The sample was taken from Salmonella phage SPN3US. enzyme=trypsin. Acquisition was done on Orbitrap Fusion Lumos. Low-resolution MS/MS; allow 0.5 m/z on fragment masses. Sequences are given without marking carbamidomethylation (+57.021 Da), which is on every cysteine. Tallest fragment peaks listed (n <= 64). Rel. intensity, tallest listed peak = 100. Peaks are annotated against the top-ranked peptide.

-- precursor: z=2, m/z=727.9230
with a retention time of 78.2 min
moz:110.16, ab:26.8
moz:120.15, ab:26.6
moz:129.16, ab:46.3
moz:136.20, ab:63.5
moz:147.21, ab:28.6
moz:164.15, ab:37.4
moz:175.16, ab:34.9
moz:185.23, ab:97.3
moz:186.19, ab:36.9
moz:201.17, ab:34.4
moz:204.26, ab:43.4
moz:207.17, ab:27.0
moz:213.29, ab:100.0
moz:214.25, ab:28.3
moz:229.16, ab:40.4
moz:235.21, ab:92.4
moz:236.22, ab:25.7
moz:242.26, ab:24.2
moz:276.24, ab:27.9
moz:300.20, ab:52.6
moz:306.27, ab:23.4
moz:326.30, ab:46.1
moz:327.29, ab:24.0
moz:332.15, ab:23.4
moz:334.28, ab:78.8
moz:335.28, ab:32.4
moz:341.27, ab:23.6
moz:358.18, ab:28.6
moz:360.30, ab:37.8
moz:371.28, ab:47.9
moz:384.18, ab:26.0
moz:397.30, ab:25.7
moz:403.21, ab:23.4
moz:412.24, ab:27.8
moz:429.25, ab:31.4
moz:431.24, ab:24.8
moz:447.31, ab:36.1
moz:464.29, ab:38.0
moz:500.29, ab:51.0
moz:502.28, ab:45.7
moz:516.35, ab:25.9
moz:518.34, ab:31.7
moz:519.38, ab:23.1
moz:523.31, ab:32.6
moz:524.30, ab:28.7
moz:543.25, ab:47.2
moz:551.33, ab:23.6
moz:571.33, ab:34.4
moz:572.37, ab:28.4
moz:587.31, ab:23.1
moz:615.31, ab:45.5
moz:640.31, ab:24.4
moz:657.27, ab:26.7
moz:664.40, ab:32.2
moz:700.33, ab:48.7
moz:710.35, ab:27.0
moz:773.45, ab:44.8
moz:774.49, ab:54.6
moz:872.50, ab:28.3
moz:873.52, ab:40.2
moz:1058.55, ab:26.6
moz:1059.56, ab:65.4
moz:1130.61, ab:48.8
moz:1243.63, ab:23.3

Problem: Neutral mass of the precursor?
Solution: 1453.831 Da, which is the difference m/z − 1.00728 multiplied by 2.

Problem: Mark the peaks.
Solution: 110.16 [imm. H], 129.16 [y1-H2O], 147.21 [y1], 164.15 [b1], 204.26 [y2], 207.17 [a2], 235.21 [b2], 306.27 [a3], 334.28 [b3], 360.30 [y4], 429.25 [b4-H2O], 447.31 [b4], 500.29 [b5-H2O], 518.34 [b5], 523.31 [y5]

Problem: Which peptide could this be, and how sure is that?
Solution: [Delta:H(2)C(2)]-HAVIALTSIYGVGK (85%)

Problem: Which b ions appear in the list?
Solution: b1, b2, b3, b4 and b5.

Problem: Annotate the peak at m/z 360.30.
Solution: Peak at m/z 360.30, assigned y4: the last 4 residues (GVGK), charge 1+.